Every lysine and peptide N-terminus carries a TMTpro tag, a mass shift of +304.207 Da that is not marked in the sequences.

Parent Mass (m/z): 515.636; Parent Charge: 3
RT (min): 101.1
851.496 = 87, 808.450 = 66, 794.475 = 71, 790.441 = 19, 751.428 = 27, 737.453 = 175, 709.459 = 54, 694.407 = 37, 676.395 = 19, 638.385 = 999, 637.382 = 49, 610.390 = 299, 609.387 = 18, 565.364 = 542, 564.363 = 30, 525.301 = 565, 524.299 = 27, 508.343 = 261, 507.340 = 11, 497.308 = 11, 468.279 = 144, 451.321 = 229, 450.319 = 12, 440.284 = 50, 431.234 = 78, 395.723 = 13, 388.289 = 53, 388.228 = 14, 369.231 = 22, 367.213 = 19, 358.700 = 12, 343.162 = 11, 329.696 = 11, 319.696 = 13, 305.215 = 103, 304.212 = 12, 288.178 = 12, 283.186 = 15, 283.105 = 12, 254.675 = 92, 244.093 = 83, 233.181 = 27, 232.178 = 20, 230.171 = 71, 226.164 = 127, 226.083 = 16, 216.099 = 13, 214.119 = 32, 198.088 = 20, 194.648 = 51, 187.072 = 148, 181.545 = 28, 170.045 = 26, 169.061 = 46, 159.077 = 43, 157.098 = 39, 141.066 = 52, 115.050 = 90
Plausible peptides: {"YGLVGGEGGK": "confident"}
Chemical formula: C57[13C]14H115N13[15N]4O20; Explained intensity: 87%; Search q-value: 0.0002; Protein: Tenascin-R (Tnr, Q8BYI9); Measured neutral mass: 1543.886 Da
Matched peaks: 115.05 [int GG]; 157.10 [int VG]; 159.08 [int GE-28]; 169.06 [int GE-18]; 187.07 [int GE]; 214.12 [int VGG]; 226.08 [int GGE-18]; 226.16 [y1^2]; 244.09 [int GGE]; 254.68 [y2^2]; 283.19 [y3^2]; 305.22 [cleaved tag]; 343.16 [int VGGE]; 367.21 [y5-18^2]; 395.72 [y6-18^2]; 440.28 [a1]; 451.32 [y1]; 468.28 [b1]; 497.31 [a2]; 508.34 [y2]; 525.30 [b2]; 565.36 [y3]; 610.39 [a3]; 638.39 [b3]; 676.40 [y4-18]; 694.41 [y4]; 709.46 [a4]; 737.45 [b4]; 751.43 [y5]; 790.44 [y6-18]; 794.48 [b5]; 808.45 [y6]; 851.50 [b6]

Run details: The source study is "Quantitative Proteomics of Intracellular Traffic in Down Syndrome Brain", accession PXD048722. Species: Mus musculus. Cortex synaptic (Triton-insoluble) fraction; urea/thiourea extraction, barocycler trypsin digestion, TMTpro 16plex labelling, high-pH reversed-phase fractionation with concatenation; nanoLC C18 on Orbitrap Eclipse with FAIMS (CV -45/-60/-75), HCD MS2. Experimental condition: strain: Ts65Dn x B6C3F1 offspring; material: cerebral cortex synaptic fraction; extract: Triton-insoluble synaptic fraction. For digestion, trypsin was used.